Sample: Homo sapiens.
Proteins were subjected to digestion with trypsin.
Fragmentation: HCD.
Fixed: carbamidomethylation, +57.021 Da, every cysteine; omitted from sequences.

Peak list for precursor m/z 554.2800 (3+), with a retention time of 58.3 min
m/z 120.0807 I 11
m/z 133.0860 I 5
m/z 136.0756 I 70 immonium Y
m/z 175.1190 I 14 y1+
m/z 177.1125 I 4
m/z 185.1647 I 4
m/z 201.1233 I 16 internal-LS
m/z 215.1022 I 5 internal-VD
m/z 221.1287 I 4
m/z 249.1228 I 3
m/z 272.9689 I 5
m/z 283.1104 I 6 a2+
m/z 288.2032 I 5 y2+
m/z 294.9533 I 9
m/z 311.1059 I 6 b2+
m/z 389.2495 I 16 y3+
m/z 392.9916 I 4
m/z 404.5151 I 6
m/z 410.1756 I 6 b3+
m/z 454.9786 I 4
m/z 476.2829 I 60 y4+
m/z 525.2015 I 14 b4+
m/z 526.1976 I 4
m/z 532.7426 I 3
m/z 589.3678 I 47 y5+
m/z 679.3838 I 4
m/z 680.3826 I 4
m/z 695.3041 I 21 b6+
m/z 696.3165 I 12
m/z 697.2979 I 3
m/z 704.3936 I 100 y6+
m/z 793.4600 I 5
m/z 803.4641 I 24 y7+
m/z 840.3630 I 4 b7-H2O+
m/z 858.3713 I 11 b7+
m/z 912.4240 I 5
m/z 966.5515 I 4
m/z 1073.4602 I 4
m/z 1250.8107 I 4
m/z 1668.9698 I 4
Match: M(ox)YVDIGYVDLSTIR, very strong, 99%
PTMs: oxidation on M1
Formula: C74H117N17O24S
Calculated monoisotopic mass: 1659.8178 Da
Mass error: +0.2 ppm
Cleavages seen: 11 of 13
Precursor neutral mass: 1659.818 Da
Order not shown by the fragments: M1-Y2, I5-G6